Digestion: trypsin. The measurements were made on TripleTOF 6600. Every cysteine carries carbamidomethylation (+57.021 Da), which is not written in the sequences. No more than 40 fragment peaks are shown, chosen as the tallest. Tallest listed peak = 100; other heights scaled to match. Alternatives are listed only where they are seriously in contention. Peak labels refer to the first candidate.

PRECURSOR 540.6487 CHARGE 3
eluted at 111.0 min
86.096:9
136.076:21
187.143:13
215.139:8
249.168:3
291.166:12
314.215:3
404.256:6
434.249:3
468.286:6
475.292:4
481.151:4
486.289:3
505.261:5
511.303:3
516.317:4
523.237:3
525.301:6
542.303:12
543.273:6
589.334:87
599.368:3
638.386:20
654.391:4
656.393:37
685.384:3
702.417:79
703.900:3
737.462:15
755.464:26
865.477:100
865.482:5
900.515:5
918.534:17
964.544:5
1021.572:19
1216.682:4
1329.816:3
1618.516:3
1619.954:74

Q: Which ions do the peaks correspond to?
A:
- 291.166: y3
- 404.256: y4
- 475.292: y5
- 589.334: y6
- 702.417: y7
- 865.477: y8
- 964.544: y9
- 1021.572: y10
- 215.139: b2
- 486.289: b5
- 599.368: b6
- 656.393: b7
- 755.464: b8
- 918.534: b9
- 1216.682: b12
- 685.384: y7-NH3
- 468.286: b5-H2O
- 638.386: b7-H2O
- 737.462: b8-H2O
- 900.515: b9-H2O
- 187.143: a2
- 86.096: imm L/I
- 136.076: imm Y

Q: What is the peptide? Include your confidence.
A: TLVATLGVYLNALSGK (prob. 99%)

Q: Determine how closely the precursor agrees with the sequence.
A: The calculated m/z equals 540.6504; accordingly, the error equals -3.2 ppm.

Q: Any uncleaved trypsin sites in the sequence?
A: Missed sites: 0.

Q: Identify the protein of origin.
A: Protein translocase subunit SecA (secA, C3JYU7), residues 105 to 120.

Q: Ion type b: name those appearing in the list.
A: b2, b5, b6, b7, b8, b9 and b12.